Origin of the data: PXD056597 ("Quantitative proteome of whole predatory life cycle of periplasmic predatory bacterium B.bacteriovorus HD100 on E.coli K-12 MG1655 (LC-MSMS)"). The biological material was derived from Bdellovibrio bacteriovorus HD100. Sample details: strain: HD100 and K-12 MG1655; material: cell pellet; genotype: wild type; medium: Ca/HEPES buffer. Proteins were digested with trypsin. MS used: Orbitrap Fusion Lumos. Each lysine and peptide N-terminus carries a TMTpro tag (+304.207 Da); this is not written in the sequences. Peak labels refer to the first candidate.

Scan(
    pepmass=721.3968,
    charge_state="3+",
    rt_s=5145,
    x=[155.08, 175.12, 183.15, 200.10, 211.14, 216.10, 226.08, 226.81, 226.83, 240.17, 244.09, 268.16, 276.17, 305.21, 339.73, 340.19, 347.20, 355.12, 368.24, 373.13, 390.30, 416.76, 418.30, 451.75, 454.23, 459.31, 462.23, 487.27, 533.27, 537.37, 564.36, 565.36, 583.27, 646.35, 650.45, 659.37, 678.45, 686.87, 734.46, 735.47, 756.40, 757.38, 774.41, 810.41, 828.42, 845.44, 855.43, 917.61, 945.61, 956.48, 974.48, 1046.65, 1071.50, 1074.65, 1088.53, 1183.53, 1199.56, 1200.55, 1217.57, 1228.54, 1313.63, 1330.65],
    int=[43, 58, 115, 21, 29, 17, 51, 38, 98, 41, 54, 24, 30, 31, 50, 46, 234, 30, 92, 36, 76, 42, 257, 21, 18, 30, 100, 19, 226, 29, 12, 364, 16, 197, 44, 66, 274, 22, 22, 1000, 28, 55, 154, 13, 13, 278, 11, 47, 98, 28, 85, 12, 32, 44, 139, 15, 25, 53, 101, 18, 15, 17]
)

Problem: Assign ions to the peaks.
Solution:
175.12,y1+
276.17,y2+
347.20,y3+
462.23,y4+
533.27,y5+
646.35,y6+
774.41,y7+
845.44,y8+
974.48,y9+
1088.53,y10+
1217.57,y11+
1330.65,y12+
418.30,b1+
565.36,b2+
678.45,b3+
735.47,b4+
945.61,b6+
1074.65,b7+
756.40,y7-H2O+
757.38,y7-NH3+
828.42,y8-NH3+
956.48,y9-H2O+
1071.50,y10-NH3+
1199.56,y11-H2O+
1200.55,y11-NH3+
1313.63,y12-NH3+
390.30,a1+
537.37,a2+
650.45,a3+
917.61,a6+
1046.65,a7+
155.08,internal GP
183.15,internal PI-CO
200.10,internal AQ
211.14,internal PI
216.10,internal EN-CO
226.08,internal EN-H2O
244.09,internal EN
268.16,internal LGP
340.19,internal PIE
355.12,internal ENE-H2O
373.13,internal ENE
454.23,internal PIEN
583.27,internal PIENE
305.21,cleaved tag

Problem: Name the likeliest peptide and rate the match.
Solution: IFLGPIENEAQLADATR (near certain)